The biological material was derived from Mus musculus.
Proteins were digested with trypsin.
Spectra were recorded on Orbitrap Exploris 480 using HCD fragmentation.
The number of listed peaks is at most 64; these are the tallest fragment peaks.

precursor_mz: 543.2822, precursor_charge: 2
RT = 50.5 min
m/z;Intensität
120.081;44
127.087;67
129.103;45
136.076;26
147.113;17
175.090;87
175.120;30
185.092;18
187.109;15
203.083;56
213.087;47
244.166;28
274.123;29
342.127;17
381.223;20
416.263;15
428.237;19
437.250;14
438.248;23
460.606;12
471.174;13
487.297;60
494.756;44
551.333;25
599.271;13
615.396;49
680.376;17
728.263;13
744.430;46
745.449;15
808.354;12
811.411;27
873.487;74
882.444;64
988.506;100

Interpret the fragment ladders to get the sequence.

The precursor is at m/z 543.2822, its charge is 2+, and its neutral mass is 1084.550 Da.

y series, reading in from the C-terminus, initial value water plus a proton (19.018):
y1 175.120: +156.102 = R
y3 416.263: +241.143 = a gap that may be L/I + Q (this step gives no order)
y4 487.297: +71.034 = A
y5 615.396: +128.099 = K
y6 744.430: +129.034 = E
y7 873.487: +129.057 = E
y8 988.506: +115.019 = D
End of the y ladder to MH+: 97.05 = P

Starting from a proton (1.007), the b series reads from the N-terminus:
b2 213.087: +212.080 = a gap that may be D + P (this step gives no order)
b3 342.127: +129.040 = E
b4 471.174: +129.047 = E
b5 599.271: +128.097 = K

Sequence with mass gaps: PDEEKA(241.143 Da)R.

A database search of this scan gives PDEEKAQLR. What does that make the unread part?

241.143: QL, 241.143 by calculation
Calculated mass 1084.551 Da; observed 1084.550 Da.

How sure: high, 99%
Peak assignments: 175.12 (y_1), 185.09 (a_2), 213.09 (b_2), 342.13 (b_3), 416.26 (y_3), 428.24 (y_7-H2O++), 437.25 (y_7++), 471.17 (b_4), 487.30 (y_4), 494.76 (y_8++), 599.27 (b_5), 615.40 (y_5), 744.43 (y_6), 873.49 (y_7), 988.51 (y_8)